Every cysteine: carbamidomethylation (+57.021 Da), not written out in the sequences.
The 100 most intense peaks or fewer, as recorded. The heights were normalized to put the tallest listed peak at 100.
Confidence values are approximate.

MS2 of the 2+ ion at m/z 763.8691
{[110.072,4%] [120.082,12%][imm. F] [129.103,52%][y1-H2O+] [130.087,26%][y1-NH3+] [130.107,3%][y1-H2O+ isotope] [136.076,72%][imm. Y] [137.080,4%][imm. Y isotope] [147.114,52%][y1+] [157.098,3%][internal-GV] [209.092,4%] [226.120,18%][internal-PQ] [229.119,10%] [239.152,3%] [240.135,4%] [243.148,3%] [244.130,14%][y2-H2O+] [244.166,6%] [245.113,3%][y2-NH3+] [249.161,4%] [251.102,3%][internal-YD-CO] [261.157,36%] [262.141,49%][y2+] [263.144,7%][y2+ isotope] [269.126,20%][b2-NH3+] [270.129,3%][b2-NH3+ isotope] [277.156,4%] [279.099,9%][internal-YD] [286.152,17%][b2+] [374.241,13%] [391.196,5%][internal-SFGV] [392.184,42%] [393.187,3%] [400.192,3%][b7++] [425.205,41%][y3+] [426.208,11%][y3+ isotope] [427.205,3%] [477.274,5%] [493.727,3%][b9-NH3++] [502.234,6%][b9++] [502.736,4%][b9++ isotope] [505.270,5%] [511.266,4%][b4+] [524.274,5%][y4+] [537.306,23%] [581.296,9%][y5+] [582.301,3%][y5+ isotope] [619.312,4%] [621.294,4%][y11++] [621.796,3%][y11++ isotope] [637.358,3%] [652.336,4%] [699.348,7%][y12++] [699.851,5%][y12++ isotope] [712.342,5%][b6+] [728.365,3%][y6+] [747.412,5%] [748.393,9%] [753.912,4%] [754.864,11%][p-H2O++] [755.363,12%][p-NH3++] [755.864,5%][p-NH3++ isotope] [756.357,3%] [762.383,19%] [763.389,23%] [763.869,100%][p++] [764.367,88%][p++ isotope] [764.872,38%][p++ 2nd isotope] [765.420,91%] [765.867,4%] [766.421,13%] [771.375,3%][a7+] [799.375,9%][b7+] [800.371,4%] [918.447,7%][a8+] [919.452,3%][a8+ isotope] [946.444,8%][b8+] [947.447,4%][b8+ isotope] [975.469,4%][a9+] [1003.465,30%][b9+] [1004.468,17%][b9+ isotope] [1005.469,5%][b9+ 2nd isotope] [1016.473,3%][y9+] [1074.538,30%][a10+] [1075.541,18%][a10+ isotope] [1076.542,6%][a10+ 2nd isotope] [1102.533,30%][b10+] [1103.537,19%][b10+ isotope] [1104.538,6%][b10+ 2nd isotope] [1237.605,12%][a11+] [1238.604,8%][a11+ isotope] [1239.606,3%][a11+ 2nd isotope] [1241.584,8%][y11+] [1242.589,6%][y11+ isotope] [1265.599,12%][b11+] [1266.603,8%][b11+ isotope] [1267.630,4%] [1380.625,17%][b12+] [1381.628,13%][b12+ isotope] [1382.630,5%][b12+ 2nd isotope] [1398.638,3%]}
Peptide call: ERPQSNSFGVYDK (prob. 0.99)
PTMs: none; Mass error: +4.9 ppm; Share of listed intensity explained: 74%; Protein match: Mitochondrial 37S ribosomal protein MRP21 (MRP21, Q5A1Z1); Location: 81-93; Neutral mass: 1525.724 Da; Order not shown by the fragments: P3-Q4, S5-N6

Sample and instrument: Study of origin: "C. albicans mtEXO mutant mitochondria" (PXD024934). The biological source of the sample is Candida albicans. Conditions of this sample: material: isolated mitochondria; extract: FASP trypsin digest. The proteins had been digested by trypsin. Instrument = LTQ Orbitrap Elite; fragmentation = HCD.